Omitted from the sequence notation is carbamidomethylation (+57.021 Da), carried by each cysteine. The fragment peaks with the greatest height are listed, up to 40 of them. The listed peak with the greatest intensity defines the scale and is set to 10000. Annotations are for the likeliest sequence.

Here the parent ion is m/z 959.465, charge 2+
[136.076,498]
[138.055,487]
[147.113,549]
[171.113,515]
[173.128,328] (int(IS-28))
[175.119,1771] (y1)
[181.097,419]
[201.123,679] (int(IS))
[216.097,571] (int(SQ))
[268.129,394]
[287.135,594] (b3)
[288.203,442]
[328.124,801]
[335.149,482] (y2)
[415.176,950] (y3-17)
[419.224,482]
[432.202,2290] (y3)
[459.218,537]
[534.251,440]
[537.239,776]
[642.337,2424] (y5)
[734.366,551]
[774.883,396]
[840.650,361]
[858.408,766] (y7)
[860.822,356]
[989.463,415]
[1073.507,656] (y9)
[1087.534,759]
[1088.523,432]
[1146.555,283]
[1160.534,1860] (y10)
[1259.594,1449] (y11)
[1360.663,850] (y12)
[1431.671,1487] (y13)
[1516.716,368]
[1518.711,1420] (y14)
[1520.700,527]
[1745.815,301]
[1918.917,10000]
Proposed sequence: ASQISATVSSQSEPIPCR [near certain]
Modifications: only the fixed ones | Share of listed intensity explained: 47% | Bond coverage: 12 of 17 | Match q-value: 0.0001 | Measured neutral mass: 1916.915 Da | Order not fixed by the main ion series: A1-Q3, S10-Q11, S12-E13, P14-I15

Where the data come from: The biological source of the sample is Schistosoma mansoni. Experimental condition: material: male posterior third (back end); time: adult, 45 days after mouse infection; sex: male. Cleavage enzyme: trypsin.